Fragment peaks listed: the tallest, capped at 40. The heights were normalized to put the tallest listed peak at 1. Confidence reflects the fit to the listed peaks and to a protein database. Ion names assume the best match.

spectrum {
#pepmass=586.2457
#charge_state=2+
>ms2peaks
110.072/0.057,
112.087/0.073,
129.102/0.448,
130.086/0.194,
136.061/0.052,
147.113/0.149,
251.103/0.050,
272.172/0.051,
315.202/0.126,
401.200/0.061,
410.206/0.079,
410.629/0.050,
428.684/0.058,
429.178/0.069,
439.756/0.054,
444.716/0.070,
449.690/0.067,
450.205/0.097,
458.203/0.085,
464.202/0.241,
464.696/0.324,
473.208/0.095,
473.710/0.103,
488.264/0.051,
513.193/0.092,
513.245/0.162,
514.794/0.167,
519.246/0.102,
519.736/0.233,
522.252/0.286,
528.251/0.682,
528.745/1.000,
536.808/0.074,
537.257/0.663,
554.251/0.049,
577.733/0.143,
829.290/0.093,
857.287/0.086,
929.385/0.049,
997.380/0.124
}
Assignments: none made
Putative IDs: unknown
Neutral mass: 1170.477 Da

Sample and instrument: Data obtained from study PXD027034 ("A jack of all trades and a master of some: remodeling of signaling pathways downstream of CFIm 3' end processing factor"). Sample source (organism): Homo sapiens. Recorded for this sample: material: cultured cells (cell line). Spectrometer: Q Exactive HF.